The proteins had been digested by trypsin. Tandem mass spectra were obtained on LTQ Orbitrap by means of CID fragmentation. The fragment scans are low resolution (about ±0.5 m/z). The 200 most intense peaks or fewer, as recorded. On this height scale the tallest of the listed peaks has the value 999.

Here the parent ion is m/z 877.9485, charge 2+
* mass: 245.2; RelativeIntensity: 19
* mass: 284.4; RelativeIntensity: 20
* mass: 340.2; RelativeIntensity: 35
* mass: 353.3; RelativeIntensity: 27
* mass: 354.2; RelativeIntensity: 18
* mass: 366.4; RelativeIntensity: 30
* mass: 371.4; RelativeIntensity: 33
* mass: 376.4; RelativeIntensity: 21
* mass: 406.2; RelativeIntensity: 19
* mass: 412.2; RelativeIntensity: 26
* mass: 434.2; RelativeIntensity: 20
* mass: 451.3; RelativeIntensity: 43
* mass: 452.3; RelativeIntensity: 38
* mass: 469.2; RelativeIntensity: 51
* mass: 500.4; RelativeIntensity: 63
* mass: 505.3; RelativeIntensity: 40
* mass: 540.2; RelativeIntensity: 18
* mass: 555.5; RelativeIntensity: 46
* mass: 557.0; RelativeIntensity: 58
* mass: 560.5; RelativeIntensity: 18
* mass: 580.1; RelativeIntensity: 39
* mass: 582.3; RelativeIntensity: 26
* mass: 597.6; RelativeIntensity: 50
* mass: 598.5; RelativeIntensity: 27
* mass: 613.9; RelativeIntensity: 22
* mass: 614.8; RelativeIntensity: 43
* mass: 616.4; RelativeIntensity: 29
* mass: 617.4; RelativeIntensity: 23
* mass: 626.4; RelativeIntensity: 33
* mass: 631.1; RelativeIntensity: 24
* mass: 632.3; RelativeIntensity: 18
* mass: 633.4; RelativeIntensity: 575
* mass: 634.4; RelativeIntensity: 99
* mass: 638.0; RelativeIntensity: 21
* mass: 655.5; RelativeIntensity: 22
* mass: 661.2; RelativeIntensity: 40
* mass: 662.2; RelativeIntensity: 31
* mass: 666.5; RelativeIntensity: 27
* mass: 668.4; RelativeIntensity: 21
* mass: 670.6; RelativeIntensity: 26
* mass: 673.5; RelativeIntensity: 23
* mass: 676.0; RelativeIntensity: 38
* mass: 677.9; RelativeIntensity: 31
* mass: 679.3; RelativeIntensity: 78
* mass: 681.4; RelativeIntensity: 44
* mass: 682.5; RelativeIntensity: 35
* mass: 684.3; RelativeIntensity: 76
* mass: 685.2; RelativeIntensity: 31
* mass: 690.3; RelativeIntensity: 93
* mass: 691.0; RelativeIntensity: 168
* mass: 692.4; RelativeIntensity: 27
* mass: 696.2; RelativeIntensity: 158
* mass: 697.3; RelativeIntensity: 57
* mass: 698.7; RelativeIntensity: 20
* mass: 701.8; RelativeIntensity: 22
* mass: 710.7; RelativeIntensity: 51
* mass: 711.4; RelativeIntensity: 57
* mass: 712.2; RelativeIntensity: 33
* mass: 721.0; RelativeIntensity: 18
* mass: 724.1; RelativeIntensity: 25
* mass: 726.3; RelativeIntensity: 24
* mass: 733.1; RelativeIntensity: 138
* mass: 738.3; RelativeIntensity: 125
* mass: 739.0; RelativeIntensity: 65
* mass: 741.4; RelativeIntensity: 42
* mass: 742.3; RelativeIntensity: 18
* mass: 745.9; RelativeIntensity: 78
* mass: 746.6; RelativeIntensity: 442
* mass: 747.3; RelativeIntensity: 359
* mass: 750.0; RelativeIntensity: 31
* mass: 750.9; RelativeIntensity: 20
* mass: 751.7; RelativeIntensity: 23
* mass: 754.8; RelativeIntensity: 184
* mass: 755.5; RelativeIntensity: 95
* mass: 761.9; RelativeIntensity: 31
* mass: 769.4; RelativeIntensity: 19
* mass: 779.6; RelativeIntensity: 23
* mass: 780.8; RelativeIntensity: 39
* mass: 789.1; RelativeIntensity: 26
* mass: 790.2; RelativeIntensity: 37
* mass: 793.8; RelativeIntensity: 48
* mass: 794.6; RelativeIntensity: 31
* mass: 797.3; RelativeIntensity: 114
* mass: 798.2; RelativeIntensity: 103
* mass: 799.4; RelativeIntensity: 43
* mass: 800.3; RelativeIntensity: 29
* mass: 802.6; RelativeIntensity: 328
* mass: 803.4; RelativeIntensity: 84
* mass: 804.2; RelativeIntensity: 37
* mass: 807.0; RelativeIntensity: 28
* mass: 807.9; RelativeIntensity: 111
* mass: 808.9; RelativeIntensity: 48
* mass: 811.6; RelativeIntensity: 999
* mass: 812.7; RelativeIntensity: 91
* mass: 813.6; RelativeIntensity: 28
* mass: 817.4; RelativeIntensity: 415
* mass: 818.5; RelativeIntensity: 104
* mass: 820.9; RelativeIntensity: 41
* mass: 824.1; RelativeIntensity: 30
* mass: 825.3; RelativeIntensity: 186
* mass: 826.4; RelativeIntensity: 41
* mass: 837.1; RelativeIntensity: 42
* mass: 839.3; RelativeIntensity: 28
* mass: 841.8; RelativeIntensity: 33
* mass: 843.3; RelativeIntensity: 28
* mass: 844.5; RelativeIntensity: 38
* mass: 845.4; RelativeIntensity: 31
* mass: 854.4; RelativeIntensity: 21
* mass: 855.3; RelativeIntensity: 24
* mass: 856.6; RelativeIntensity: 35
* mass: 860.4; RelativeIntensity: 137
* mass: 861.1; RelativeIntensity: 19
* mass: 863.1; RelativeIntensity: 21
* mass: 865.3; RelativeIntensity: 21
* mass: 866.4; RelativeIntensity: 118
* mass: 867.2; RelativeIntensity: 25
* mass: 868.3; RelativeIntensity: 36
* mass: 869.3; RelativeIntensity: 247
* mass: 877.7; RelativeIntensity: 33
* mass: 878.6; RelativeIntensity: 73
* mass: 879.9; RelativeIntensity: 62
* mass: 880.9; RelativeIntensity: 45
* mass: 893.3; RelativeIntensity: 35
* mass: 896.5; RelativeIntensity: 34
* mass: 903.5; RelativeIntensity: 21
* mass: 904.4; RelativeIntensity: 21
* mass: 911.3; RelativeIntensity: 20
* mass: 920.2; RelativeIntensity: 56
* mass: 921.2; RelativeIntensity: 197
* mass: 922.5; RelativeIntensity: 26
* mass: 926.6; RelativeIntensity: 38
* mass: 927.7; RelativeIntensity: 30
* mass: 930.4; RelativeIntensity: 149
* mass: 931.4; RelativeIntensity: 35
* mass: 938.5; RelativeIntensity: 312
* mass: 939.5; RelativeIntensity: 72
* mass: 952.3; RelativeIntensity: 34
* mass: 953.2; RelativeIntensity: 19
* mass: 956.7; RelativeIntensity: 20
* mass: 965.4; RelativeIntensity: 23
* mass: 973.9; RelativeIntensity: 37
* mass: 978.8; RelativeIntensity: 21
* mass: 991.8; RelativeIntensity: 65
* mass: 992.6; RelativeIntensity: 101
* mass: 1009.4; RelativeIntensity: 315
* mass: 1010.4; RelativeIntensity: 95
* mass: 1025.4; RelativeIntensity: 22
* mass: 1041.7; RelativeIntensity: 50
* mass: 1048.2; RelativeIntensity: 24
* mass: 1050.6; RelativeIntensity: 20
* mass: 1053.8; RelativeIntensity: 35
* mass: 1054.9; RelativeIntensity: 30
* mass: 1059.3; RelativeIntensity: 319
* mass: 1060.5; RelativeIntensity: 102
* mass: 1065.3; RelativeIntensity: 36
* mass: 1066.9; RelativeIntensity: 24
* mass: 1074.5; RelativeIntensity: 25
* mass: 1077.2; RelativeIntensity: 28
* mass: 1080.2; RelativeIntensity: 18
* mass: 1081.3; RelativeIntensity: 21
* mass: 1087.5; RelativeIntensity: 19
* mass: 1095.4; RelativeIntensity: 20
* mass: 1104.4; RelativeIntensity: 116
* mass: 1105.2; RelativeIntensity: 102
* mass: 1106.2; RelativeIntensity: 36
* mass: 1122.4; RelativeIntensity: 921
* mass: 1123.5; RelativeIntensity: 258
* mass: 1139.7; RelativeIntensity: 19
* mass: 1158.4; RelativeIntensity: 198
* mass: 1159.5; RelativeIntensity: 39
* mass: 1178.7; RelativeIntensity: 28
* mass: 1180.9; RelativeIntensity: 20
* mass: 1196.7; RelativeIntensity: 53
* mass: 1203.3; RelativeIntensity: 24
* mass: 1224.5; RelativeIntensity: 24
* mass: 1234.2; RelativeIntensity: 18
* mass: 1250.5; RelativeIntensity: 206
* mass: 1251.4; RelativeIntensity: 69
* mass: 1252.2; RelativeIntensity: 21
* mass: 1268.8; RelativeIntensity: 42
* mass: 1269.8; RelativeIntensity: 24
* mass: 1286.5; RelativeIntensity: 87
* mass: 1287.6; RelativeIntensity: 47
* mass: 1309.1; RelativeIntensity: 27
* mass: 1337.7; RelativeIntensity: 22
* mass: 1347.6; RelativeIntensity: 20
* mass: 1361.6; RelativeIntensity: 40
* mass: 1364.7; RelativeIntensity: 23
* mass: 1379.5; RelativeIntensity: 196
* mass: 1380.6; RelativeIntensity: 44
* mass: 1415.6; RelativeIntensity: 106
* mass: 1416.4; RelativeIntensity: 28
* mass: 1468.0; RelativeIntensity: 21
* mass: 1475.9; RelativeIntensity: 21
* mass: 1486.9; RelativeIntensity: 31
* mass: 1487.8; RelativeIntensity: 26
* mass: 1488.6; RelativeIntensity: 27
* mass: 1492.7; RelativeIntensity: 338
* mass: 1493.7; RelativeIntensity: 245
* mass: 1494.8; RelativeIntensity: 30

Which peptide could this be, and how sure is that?
GPNAEQVEIALKELED
Probability: 99%
Next best: none in contention

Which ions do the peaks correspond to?
340.2 (b4) | 469.2 (b5) | 580.1 (b6-NH3) | 633.4 (y5) | 634.4 (y5 M+1) | 690.3 (b13^2) | 696.2 (b7) | 697.3 (b7 M+1) | 746.6 (y6 or b14^2) | 797.3 (a8) | 811.6 (b15^2) | 817.4 (y7) | 818.5 (y7 M+1) | 825.3 (b8) | 826.4 (b8 M+1) | 921.2 (b9-NH3) | 930.4 (y8) | 931.4 (y8 M+1) | 938.5 (b9) | 939.5 (b9 M+1) | 1009.4 (b10) | 1010.4 (b10 M+1) | 1059.3 (y9) | 1060.5 (y9 M+1) | 1104.4 (b11-H2O) | 1122.4 (b11) | 1123.5 (b11 M+1) | 1158.4 (y10) | 1159.5 (y10 M+1) | 1250.5 (b12) | 1251.4 (b12 M+1) | 1286.5 (y11) | 1287.6 (y11 M+1) | 1361.6 (b13-H2O) | 1379.5 (b13) | 1380.6 (b13 M+1) | 1415.6 (y12) | 1416.4 (y12 M+1) | 1492.7 (b14) | 1493.7 (b14 M+1)

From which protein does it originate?
Transketolase (CPZ25_010845, A0A4P9C8J2), residues 254 to 269.